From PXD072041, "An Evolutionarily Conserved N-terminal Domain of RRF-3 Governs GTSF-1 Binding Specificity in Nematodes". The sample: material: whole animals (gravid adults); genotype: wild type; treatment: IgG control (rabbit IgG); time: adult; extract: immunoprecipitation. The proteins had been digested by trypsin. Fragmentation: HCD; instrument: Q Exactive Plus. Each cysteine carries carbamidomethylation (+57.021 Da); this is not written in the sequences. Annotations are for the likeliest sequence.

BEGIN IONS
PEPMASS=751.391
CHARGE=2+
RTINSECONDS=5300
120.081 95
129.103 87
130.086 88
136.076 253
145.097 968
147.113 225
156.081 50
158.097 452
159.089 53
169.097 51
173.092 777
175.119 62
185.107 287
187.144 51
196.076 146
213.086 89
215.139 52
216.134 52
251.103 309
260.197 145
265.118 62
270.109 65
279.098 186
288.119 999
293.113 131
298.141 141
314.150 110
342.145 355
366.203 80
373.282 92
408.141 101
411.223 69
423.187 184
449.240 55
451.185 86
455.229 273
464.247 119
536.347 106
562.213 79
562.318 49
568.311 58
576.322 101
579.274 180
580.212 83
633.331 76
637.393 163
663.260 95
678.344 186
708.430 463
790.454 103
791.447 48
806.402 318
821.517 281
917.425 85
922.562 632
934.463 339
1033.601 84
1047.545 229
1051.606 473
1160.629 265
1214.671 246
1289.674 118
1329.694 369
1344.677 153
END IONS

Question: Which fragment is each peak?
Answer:
y1+	147.113
y2+	260.197
y3+	373.282
y4+	536.347
y5+	637.393
y6+	708.430
y7+	821.517
y8+	922.562
y9+	1051.606
y10+	1214.671
y11+	1329.694
b2+	173.092
b3+	288.119
b4+	451.185
y1-H2O+	129.103
y1-NH3+	130.086
y9-H2O+	1033.601
b3-H2O+	270.109
b5-H2O+	562.213
b6-H2O+	663.260
a2+	145.097
a4+	423.187
int(TI-CO)	187.144
int(TI)	215.139
int(DY-CO)	251.103
int(TY)	265.118
int(DY)	279.098
int(YE)	293.113
int(DYE)	408.141
int(IATY)	449.240
imm Y	136.076

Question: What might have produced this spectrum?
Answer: TADYETIATYLLK
Confidence: confident